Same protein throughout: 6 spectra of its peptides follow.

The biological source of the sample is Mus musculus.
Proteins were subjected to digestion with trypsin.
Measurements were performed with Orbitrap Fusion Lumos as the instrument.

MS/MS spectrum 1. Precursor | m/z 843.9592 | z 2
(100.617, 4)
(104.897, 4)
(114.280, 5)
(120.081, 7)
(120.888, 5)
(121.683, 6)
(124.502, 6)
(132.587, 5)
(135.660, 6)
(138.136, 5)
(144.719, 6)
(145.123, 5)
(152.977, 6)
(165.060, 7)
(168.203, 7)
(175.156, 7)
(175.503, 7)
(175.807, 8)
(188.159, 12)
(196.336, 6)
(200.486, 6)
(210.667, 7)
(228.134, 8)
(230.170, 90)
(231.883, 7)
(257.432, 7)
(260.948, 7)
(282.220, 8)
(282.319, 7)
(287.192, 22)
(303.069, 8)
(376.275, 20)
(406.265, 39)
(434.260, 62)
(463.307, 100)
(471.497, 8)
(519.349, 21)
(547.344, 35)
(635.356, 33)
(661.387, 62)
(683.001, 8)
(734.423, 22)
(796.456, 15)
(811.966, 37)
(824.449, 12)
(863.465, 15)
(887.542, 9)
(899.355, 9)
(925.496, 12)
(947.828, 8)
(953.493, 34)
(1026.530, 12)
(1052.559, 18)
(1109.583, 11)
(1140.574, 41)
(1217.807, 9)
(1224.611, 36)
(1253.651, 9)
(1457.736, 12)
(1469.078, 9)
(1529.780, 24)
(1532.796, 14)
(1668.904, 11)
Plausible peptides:
1) [+229.1629]-GFINYEVGDSK[+229.1629] (prob. 99%)
What each peak is: 463.307 [y2], 230.170 [cleaved tag], 661.387 [b4], 434.260 [b2], 1140.574 [y8], 406.265 [a2], 1224.611 [b9], 547.344 [b3], 953.493 [b6], 635.356 [y4], 734.423 [y5], 287.192 [b1], 519.349 [a3], 376.275 [y1], 1052.559 [b7], 796.456 [a5], 863.465 [y6], 824.449 [b5], 1026.530 [y7], 925.496 [a6], 1109.583 [b8], 1253.651 [y9], 228.134 [int IN], 120.081 [F immonium]

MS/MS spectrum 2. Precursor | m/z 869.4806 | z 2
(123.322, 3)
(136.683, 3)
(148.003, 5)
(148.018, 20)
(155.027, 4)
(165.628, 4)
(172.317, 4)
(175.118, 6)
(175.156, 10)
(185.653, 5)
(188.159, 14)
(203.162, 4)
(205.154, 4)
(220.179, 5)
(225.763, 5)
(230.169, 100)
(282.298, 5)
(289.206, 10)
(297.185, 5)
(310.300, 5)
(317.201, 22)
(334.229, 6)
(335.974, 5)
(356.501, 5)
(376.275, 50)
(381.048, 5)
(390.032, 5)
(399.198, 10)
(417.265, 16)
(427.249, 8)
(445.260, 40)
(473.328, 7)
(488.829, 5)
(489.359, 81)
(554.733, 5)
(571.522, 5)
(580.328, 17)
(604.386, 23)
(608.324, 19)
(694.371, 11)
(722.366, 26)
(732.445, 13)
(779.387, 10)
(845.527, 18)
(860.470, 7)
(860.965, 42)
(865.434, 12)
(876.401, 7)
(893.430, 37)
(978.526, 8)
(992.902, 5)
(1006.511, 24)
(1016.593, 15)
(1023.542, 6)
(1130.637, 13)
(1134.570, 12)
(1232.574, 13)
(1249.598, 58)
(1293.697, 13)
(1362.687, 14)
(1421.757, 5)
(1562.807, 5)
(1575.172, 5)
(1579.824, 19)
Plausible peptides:
1) [+229.1629]-SQYNGNLQDLK[+229.1629] (prob. 99%)
What each peak is: 230.169 [cleaved tag], 489.359 [y2], 1249.598 [b9], 376.275 [y1], 860.965 [precursor-NH3(2+)], 445.260 [b2], 893.430 [b6], 722.366 [b4], 1006.511 [b7], 604.386 [y3], 317.201 [b1], 608.324 [b3], 845.527 [y5], 580.328 [a3], 417.265 [a2], 1016.593 [y7], 1362.687 [b10], 1293.697 [y9], 732.445 [y4], 1130.637 [y8], 1232.574 [b9-NH3], 865.434 [a6], 1134.570 [b8], 694.371 [a4], 399.198 [int NGNL], 779.387 [b5], 289.206 [a1], 427.249 [b2-H2O], 876.401 [b6-NH3], 860.470 [precursor-H2O(2+)], 1421.757 [y10]

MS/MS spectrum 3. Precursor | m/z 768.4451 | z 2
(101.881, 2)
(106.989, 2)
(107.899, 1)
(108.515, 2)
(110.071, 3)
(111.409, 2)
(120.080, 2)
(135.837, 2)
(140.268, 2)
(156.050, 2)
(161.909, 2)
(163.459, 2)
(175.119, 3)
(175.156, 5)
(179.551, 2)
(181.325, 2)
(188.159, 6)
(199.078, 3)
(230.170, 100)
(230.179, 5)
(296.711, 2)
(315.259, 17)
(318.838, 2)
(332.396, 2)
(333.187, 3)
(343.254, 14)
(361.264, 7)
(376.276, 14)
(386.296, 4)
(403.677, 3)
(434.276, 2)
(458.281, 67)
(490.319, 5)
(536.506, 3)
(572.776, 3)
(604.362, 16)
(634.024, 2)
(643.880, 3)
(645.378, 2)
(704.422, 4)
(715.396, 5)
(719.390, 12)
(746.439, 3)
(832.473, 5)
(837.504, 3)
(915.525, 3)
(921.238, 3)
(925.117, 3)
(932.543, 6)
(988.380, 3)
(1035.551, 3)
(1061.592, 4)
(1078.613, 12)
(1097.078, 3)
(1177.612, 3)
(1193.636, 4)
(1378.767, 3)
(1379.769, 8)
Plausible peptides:
1) [+229.1629]-IN[+0.9840]FVIDNNK[+229.1629] (prob. 99%)
What each peak is: 230.170 [cleaved tag], 458.281 [b2], 315.259 [a1], 604.362 [y3], 376.276 [y1], 343.254 [b1], 1078.613 [y7], 719.390 [y4], 490.319 [y2], 832.473 [y5], 1193.636 [y8], 1061.592 [y7-NH3], 704.422 [b4], 120.080 [F immonium]

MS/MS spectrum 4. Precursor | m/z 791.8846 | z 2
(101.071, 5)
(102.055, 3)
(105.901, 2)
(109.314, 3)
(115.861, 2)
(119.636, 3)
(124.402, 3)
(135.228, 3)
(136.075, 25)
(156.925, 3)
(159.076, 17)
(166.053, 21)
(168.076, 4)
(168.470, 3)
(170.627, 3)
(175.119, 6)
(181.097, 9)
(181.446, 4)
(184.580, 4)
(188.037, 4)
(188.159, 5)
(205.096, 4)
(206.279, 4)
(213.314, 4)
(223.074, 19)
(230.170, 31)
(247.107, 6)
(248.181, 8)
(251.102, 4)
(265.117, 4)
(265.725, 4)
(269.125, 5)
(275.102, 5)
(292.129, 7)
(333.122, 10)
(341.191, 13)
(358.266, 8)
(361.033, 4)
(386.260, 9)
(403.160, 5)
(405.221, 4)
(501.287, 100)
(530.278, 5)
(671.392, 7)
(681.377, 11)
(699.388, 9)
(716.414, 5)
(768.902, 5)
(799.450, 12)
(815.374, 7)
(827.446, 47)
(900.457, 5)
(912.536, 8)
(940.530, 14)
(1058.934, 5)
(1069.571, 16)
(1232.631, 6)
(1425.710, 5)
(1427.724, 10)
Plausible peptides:
1) [+229.1629]-GVDPTQIEYQGM[+15.9949] (prob. 99%)
What each peak is: 501.287 [b3], 827.446 [b6], 230.170 [cleaved tag], 136.075 [Y immonium], 166.053 [y1], 223.074 [y2], 159.076 [y2-CH4SO], 1069.571 [b8], 940.530 [b7], 799.450 [a6], 681.377 [b5-H2O], 333.122 [y3-H2O], 699.388 [b5], 386.260 [b2], 358.266 [a2], 912.536 [a7], 292.129 [int YQ], 671.392 [a5], 1232.631 [b9], 101.071 [Q immonium], 102.055 [E immonium]

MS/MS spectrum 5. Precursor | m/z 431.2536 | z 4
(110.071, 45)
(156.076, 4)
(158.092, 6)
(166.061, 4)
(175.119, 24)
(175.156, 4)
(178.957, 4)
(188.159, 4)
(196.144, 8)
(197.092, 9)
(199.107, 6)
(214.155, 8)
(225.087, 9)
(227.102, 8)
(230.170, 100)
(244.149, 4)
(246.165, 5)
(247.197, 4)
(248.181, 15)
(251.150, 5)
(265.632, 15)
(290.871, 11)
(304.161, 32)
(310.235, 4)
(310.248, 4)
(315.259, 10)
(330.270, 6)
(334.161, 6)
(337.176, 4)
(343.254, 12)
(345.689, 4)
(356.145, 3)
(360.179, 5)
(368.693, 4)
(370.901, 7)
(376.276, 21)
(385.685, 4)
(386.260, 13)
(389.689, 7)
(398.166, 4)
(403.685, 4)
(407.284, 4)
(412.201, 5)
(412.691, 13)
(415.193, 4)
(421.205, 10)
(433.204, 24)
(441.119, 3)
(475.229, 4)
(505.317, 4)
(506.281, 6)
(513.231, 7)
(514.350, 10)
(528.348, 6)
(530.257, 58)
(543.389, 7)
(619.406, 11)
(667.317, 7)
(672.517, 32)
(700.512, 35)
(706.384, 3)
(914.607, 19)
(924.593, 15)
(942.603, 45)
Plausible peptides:
1) [+229.1629]-IK[+229.1629]P[+15.9949]EIHPEER (prob. 90%)
What each peak is: 230.170 [cleaved tag], 530.257 [y4], 110.071 [H immonium], 942.603 [b4], 700.512 [b2], 672.517 [a2], 304.161 [y2], 433.204 [y3], 175.119 [y1], 914.607 [a4], 924.593 [b4-H2O], 265.632 [y4(2+)], 343.254 [b1], 315.259 [a1], 227.102 [int PE], 513.231 [y4-NH3], 667.317 [y5], 334.161 [y5(2+)], 528.348 [b5(2+)], 158.092 [y1-NH3], 199.107 [int PE-CO], 251.150 [int IH], 407.284 [b3(2+)], 415.193 [y3-H2O], 356.145 [int PEE]

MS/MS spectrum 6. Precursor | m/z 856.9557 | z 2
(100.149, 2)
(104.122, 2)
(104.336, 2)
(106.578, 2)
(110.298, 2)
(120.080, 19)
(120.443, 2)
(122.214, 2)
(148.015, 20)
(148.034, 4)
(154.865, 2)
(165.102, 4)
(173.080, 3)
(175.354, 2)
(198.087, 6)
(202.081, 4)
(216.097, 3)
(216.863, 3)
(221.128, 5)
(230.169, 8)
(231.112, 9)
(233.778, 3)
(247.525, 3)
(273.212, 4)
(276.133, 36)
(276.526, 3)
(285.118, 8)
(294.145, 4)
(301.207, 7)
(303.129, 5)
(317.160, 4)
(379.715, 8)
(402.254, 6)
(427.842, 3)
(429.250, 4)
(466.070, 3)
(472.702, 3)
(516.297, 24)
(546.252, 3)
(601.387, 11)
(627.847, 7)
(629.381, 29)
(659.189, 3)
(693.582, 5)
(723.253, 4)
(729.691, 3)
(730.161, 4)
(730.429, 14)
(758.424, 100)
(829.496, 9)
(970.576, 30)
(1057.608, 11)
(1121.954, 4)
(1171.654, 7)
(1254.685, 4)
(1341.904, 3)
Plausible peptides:
1) [+229.1629]-ATNIEVLSNTFQF (prob. 99%)
What each peak is: 758.424 [b5], 276.133 [y2-H2O], 970.576 [b7], 629.381 [b4], 516.297 [b3], 120.080 [F immonium], 730.429 [a5], 1057.608 [b8], 601.387 [a4], 285.118 [int SNT-H2O], 230.169 [cleaved tag], 301.207 [b1], 1171.654 [b9], 402.254 [b2], 198.087 [int TN-H2O], 303.129 [int SNT], 202.081 [int SN], 1254.685 [b10-H2O], 273.212 [a1], 294.145 [y2], 216.097 [int TN]

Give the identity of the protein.
Cold shock domain-containing protein E1 (Csde1, Q91W50).

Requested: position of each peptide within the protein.
SQYNGNLQDLK (54-64), IKPEIHPEER (90-99), INFVIDNNK (158-166), ATNIEVLSNTFQF (331-343), GVDPTQIEYQGM (607-618), GFINYEVGDSK (686-696).

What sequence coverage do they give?
66 of its 798 residues (8%).